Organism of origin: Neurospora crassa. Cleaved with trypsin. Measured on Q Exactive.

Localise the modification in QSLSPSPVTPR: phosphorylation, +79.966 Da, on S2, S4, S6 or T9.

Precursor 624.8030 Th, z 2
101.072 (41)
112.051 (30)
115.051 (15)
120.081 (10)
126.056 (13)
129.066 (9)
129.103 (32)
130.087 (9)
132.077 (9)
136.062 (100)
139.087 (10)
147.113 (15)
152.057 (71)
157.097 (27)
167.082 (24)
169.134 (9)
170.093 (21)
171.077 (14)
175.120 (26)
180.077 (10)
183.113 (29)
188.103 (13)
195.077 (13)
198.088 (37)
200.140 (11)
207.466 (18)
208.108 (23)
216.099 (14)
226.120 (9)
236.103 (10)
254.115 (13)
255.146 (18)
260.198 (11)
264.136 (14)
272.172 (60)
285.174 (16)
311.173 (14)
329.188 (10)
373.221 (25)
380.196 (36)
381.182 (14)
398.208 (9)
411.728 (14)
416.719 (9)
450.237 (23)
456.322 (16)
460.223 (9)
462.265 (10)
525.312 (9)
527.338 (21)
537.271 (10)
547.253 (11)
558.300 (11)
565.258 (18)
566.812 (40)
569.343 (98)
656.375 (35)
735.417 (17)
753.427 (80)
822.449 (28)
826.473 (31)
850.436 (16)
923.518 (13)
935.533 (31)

The modification is placed on S4, which gives QSLS[+79.9663]PSPVTPR. The assignment to S4 agrees with b2 at 216.099 and b3 at 329.188, while the assignment to S2 does not. Ion evidence (y6 at 656.375 and y7 at 753.427) fits S4, not S6. Ion evidence (y5 at 569.343, y6 at 656.375 and y7 at 753.427) fits S4, not T9.

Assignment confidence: 99%
Annotation: 569.343 y5, 753.427 y7, 272.172 y2, 101.072 a1, 198.088 b2-H2O, 656.375 y6, 935.533 y9-H3PO4, 822.449 y8-H3PO4, 175.120 y1, 373.221 y3, 255.146 y2-NH3, 735.417 y7-H2O, 285.174 y5^2+, 216.099 b2, 411.728 y8-H3PO4^2+, 311.173 b3-H2O, 188.103 a2, 329.188 b3, 398.208 b4-H3PO4